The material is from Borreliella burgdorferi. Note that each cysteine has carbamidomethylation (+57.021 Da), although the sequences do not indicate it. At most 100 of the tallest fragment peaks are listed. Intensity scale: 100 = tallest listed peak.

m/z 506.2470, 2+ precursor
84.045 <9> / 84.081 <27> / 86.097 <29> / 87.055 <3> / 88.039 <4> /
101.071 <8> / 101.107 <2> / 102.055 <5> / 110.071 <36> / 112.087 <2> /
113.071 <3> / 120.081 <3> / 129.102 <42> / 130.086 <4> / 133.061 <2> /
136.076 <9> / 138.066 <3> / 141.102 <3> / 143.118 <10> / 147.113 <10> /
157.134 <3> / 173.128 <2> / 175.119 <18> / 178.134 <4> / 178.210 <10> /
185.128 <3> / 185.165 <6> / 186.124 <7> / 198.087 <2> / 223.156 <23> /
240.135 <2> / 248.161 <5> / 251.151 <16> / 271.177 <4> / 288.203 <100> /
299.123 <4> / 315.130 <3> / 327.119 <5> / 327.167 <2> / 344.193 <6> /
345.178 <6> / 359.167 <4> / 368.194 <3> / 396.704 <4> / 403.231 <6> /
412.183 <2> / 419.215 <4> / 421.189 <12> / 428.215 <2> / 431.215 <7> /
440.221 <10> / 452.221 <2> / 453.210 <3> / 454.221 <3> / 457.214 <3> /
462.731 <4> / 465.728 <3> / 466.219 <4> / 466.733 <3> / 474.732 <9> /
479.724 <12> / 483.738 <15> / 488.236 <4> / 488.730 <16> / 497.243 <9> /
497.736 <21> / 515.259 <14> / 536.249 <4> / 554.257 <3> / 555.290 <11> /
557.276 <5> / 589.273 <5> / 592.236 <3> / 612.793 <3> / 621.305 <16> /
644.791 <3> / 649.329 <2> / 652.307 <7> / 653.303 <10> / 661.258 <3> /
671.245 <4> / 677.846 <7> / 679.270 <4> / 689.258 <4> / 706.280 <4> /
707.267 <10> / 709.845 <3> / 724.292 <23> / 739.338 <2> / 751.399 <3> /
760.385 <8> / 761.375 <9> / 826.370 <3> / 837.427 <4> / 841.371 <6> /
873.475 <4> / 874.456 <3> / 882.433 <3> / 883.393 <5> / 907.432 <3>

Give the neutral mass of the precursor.
Using (m/z − 1.00728) × 2, the mass is 1010.479 Da.

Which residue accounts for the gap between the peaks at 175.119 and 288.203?
The separation is 113.084, consistent with leucine or isoleucine (L/I) at residue mass 113.084.

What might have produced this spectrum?
KT[Phospho]IDADLR
Conf.: 0.99

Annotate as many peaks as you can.
175.12 y1; 288.20 y2; 403.23 y3; 883.39 y7; 724.29 b6; 271.18 y2-NH3; 592.24 b5-NH3; 706.28 b6-H2O; 707.27 b6-NH3; 101.11 a1; 497.24 p-H2O++; 497.74 p-NH3++; 84.08 immonium K-NH3; 86.10 immonium L/I; 88.04 immonium D; 112.09 immonium R-NH3